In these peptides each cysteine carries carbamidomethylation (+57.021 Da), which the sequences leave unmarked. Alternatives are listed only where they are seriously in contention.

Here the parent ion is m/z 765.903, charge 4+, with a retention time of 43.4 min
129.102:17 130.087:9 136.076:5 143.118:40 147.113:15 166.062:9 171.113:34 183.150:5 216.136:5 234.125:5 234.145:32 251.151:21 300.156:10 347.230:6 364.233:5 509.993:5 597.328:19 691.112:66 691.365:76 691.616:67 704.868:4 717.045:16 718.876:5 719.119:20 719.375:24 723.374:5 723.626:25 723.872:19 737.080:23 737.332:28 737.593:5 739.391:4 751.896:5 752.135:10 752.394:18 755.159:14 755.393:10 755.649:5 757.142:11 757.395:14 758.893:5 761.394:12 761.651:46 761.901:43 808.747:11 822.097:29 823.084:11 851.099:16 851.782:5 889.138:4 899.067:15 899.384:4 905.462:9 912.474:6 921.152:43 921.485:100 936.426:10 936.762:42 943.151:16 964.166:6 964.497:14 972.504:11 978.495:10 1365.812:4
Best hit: GLEPLKNNNYRISKSRYDSIDSYLSK (90%)
Share of listed intensity explained: 64%; Measured neutral mass: 3059.583 Da
Ions assigned:
ion	m/z
y1	147.113
y2	234.145
y3	347.230
y5	597.328
y8	912.474
y23+++	921.152
y23++++	691.112
y24+++	964.166
y24++++	723.374
b2	171.113
b3	300.156
b18+++	717.045
b21+++	822.097
b22+++	851.099
b23+++	905.462
b24+++	943.151
y1-H2O	129.102
y1-NH3	130.087
y2-H2O	216.136
a2	143.118
precursor-H2O++++	761.394
precursor-NH3++++	761.651
imm. Y	136.076
y23++++ isotope	691.365
y23++++ 2nd isotope	691.616
precursor-NH3++++ isotope	761.901
y23+++ isotope	921.485
y24+++ isotope	964.497

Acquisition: Derived from Homo sapiens. Cleaved with trypsin. The spectra were recorded with HCD fragmentation.